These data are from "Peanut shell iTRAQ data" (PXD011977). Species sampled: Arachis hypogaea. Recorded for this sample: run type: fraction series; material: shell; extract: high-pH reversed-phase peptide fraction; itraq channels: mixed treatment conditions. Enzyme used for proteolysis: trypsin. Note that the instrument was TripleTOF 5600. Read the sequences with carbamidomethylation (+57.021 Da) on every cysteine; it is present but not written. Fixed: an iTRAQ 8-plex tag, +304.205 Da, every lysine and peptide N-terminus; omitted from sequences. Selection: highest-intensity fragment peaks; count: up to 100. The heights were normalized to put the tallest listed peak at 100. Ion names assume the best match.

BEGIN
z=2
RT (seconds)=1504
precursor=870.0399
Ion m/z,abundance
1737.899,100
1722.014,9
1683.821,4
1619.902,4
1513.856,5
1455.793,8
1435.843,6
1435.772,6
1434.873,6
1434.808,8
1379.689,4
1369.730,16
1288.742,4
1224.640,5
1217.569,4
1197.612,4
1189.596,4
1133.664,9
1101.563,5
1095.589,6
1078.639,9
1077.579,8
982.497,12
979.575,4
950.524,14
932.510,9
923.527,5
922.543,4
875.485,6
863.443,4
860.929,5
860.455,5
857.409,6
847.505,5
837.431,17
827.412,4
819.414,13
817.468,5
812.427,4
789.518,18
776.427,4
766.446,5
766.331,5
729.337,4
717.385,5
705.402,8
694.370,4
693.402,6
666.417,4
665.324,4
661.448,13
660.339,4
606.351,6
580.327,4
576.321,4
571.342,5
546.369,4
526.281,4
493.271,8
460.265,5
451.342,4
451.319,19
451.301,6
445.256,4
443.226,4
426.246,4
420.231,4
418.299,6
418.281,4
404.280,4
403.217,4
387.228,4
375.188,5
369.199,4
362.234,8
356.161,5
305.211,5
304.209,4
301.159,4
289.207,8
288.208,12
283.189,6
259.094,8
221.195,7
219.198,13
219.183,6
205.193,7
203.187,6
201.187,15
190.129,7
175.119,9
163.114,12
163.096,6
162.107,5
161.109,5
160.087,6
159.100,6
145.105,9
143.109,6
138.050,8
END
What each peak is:
y1: 451.319
y5: 789.518
b6: 837.431
b7: 950.524
b7-H2O: 932.510
y9: 1133.664
b2: 493.271
b1: 362.234
b3: 606.351
b4: 693.402
intact tag: 305.211
b11: 1288.742
Match: GMLSGSIPGALK
Assignment confidence: 0.98
Alternatives: none found
Modified residues: only the fixed ones
Error: +21.8 ppm
Explained intensity: 17%
Bonds covered: 7 of 11
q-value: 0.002
Precursor neutral mass: 1738.065 Da